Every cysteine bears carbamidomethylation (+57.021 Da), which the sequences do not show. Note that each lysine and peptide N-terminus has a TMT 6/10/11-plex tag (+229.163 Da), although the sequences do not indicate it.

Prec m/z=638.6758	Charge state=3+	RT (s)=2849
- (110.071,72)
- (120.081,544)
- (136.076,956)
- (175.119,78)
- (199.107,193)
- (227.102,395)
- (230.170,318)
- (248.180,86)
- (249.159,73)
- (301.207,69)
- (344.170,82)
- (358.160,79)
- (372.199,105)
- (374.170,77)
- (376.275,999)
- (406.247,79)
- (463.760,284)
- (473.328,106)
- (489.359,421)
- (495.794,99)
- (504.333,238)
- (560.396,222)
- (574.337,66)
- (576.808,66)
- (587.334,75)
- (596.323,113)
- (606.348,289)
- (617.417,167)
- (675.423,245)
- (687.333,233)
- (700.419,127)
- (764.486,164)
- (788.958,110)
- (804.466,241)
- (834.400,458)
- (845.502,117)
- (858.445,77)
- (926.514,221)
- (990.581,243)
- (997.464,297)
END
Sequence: APECFYIEDALK
Posterior probability: 99%
Alternative assignments: none close
Elemental formula: C82[13C]8H138N16[15N]2O25S; Mass error: +2.4 ppm; Share of listed intensity explained: 64%; Bonds covered: 9 of 11; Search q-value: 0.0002; Protein match: Malate dehydrogenase (DQK91_21620, A0A6P1ZBZ7); Protein positions: 140-151; Residues whose order the peaks leave open: P2-C4
What each peak is:
376.28 → y1
489.36 → y2
560.40 → y3
675.42 → y4
804.47 → y5
301.21 → b1
687.33 → b4
834.40 → b5
997.46 → b6
199.11 → PE-CO internal
227.10 → PE internal
358.16 → IED internal
120.08 → imm. F
136.08 → imm. Y
230.17 → whole tag

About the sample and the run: Species sampled: Oceanidesulfovibrio marinus. Experimental condition: run type: fraction series; strain: CS1; material: cells. Peptides were generated by digestion with trypsin. The instrument was Q Exactive Plus, and the fragmentation method was HCD.